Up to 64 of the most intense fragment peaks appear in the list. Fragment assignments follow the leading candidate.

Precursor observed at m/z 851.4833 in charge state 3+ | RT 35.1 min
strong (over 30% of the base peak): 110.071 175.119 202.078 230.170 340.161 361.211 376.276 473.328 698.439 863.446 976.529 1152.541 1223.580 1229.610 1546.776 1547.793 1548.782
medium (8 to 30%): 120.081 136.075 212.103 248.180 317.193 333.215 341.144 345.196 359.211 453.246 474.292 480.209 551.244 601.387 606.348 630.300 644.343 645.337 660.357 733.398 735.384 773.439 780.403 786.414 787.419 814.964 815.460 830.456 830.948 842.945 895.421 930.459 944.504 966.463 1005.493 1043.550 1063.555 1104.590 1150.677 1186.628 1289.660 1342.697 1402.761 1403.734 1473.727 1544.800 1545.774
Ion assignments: 376.28 -> y1 | 473.33 -> y2 | 601.39 -> y3 | 698.44 -> y4 | 1150.68 -> y8 | 606.35 -> b3 | 735.38 -> b4 | 863.45 -> b5 | 976.53 -> b6 | 1104.59 -> b7 | 1289.66 -> b9 | 1402.76 -> b10 | 340.16 -> int(PNQ) | 453.25 -> int(IPNQ) | 120.08 -> imm(F) | 230.17 -> whole tag
Best hit: [TMT6plex]-TFQEQIQQGIPNQLPQPK[TMT6plex]
Confidence: almost certain, 99%
Mods: a TMT 6/10/11-plex tag on the N-terminus and a TMT 6/10/11-plex tag on K18
Molecular formula: C109[13C]8H188N28[15N]2O33
Calculated monoisotopic mass: 2551.4164 Da
Error: +4.6 ppm
Explained intensity: 37%
Bond coverage: 11 of 17
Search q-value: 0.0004
Measured neutral mass: 2551.428 Da

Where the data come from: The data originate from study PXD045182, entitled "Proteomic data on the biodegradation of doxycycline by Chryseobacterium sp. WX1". The sample comes from Chryseobacterium sp. P567. Sample details: strain: WX1; material: cells; time: 24 h; medium: doxycycline degradation medium. The protease here was trypsin. The fragmentation method was HCD, and the measurements were made on Orbitrap Exploris 480.